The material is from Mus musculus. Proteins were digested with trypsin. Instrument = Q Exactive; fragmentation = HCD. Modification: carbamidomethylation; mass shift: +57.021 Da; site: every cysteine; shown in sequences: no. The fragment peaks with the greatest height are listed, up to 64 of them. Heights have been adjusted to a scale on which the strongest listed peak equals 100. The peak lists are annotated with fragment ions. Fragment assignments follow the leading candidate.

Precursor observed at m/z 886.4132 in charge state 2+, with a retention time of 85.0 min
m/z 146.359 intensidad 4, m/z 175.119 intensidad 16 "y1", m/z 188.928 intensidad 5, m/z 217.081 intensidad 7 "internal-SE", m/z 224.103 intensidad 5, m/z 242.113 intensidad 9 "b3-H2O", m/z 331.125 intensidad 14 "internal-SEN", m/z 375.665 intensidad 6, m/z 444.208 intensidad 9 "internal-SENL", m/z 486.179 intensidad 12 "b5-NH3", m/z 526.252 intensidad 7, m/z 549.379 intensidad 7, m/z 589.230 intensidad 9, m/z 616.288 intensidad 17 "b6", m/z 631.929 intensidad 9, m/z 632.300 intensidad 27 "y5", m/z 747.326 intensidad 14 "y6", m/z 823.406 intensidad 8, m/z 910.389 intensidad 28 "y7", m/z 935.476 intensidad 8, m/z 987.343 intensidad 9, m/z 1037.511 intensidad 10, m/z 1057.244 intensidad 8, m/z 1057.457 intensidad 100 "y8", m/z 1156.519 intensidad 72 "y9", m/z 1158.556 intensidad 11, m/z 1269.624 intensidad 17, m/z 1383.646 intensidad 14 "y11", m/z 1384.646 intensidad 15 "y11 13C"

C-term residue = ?
The residue is arginine (R).

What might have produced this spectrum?
  ATSENLVFYDENVDR [0.99]